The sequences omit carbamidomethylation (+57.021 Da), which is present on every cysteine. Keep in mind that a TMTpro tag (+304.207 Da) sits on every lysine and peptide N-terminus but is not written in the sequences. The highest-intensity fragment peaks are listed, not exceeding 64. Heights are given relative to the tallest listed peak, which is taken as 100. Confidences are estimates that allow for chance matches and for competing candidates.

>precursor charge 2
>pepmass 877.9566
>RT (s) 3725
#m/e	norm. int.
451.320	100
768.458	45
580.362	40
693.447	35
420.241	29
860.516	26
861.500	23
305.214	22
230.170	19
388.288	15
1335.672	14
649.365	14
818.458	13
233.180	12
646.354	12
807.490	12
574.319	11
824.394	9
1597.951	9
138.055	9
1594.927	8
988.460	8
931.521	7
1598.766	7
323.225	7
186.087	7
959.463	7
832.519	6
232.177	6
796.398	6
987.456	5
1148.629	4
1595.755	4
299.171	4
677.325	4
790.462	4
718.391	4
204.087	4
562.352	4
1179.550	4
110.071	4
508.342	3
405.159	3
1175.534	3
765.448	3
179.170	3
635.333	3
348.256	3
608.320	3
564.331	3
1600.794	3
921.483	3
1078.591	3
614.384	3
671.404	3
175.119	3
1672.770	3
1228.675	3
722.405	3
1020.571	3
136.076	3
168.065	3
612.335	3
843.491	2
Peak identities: Imm-Y (136.076), tag ion (305.214), int. PCF (405.159), b1 (420.241), y1 (451.320), y2 (614.384), y3 (671.404), b3 (677.325), y4 (768.458), a4 (796.398), b4 (824.394), y5 (931.521), a5 (959.463), b5 (987.456), y6 (1078.591), y8 (1335.672)
ID: DPCFYPGYK
Conf.: 99%
Other candidates: none close
Formula: C70[13C]14H121N13[15N]4O21S; Monoisotopic mass: 1753.8995 Da; Protein match: Ectonucleoside triphosphate diphosphohydrolase 1 (Entpd1, P97687); Protein positions: 279-287; Neutral mass: 1753.899 Da; Residues the ladder does not order: P2-C3

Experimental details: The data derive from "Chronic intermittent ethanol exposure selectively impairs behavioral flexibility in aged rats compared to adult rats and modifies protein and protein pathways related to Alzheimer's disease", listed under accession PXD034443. Sample from Rattus norvegicus. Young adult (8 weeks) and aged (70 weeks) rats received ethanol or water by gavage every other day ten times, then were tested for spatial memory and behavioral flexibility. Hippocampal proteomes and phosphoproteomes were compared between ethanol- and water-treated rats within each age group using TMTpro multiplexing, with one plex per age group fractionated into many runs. Sample conditions: material: hippocampus; time: aged (70 weeks old at start); tmt mix: ethanol gavage and water gavage rats; fraction: 6. The enzyme used for digestion was trypsin. Which instrument? Q Exactive HF.